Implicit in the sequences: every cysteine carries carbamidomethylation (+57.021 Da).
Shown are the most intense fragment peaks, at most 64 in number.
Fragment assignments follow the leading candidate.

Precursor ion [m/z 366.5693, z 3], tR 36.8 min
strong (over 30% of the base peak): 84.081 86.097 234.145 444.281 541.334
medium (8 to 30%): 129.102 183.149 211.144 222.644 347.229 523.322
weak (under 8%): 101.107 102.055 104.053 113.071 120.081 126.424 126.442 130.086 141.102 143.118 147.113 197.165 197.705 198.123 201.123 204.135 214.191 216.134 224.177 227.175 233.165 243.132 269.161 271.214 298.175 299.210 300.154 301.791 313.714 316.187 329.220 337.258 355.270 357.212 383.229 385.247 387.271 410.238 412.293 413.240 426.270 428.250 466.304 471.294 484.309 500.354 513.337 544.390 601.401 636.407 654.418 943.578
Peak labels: 86.10 (Imm-L/I), 444.28 (y4), 234.15 (y2), 541.33 (b5), 84.08 (Imm-K-NH3), 222.64 (y4(2+)), 183.15 (int. IP-CO), 347.23 (y3), 523.32 (b5-H2O), 129.10 (y1-H2O), 211.14 (int. IP), 216.13 (y2-H2O), 513.34 (a5), 298.18 (int. PLS), 147.11 (y1), 300.15 (int. IEG), 355.27 (b3), 654.42 (b6), 426.27 (y4-H2O), 636.41 (b6-H2O), 337.26 (b3-H2O), 227.18 (int. LI), 224.18 (b2-H2O), 130.09 (y1-NH3), 101.11 (a1), 413.24 (int. LIEG), 466.30 (b4-H2O), 201.12 (int. LS), 243.13 (int. IE), 329.22 (y3-H2O), 484.31 (b4), 102.06 (Imm-E), 214.19 (a2)
Candidate: KLIEGIPLSK - 0.99
PTMs: none | Elemental formula: C51H92N12O14 | Theoretical neutral mass: 1096.6856 Da | Error: +0.4 ppm | Explained intensity: 88% | Bond coverage: 7 of 9 | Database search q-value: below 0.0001 | Measured neutral mass: 1096.686 Da | Residues whose order the peaks leave open: K1-I3

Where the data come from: Species sampled: Sordaria macrospora. Sample conditions: strain: R19027 (wild type); genotype: wild type; genome: PRJNA391581; material: mycelium; time: 7 days; medium: BMM liquid medium; method: trypsin digestion, pH 8. The digest was prepared with trypsin.